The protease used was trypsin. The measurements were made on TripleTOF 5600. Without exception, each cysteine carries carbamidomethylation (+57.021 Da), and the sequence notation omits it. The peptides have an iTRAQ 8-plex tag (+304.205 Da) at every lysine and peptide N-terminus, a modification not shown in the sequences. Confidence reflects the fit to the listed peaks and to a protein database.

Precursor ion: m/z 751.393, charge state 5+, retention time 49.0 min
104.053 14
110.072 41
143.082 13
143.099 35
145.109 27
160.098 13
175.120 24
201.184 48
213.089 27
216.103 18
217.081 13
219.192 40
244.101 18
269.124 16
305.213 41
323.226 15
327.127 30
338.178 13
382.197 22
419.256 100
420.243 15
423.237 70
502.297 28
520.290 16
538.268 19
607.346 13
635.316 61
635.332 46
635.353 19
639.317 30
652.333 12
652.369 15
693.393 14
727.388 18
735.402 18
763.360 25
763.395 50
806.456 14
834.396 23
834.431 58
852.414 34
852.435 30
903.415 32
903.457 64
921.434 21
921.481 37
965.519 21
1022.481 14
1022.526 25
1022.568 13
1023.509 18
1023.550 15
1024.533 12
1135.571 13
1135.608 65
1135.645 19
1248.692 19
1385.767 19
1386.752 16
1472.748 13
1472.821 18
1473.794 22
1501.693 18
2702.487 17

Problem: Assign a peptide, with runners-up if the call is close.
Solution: NTDQASMPDNTAAQKVSHLLGINVTDFTR
Reliability: 99%

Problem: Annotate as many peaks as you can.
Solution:
m/z 104.053: M immonium
m/z 110.072: H immonium
m/z 143.082: int AA
m/z 175.120: y1
m/z 213.089: int PD
m/z 217.081: int TD
m/z 305.213: cleaved tag
m/z 419.256: b1
m/z 423.237: y3
m/z 502.297: b2-H2O
m/z 538.268: y4
m/z 607.346: a3
m/z 635.332: b3
m/z 639.317: y5
m/z 693.393: y12(2+)
m/z 735.402: a4
m/z 763.395: b4
m/z 834.396: y7-H2O
m/z 834.431: b5
m/z 852.414: y7
m/z 903.457: b6-H2O
m/z 965.519: y8
m/z 1022.526: y9
m/z 1135.608: y10
m/z 1248.692: y11
m/z 1385.767: y12

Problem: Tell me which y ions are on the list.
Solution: y1, y3, y4, y5, y7, y8, y9, y10, y11 and y12.